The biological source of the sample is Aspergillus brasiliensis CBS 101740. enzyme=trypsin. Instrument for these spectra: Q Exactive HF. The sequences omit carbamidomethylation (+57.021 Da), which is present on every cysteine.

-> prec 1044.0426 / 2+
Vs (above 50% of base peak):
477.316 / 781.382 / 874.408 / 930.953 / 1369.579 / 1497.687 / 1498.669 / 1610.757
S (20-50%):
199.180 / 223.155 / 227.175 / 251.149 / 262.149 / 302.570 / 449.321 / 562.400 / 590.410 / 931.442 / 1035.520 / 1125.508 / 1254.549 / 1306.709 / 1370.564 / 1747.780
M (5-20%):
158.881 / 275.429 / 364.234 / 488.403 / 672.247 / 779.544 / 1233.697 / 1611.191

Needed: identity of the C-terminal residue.
Arginine, written R.

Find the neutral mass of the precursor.
2086.071 Da = 2 × (m/z − 1.00728).

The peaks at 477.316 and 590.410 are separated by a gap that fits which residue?
The gap equals 113.094 and corresponds to leucine or isoleucine (L/I), which has a residue mass of 113.084.

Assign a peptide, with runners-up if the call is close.
IILHLKDEQTDYLNESR (99%)

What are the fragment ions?
y12 1497.687
y11 1369.579
b4 477.316
y13 1610.757
y6 781.382
y15^2+ 930.953
y14^2+ 874.408
internal LH 251.149
y10 1254.549
a4 449.321
y2 262.149
a2 199.180
internal LH-CO 223.155
b2 227.175
p-NH3^2+ 1035.520
b5 590.410
y9 1125.508
b11 1306.709
internal ILH 364.234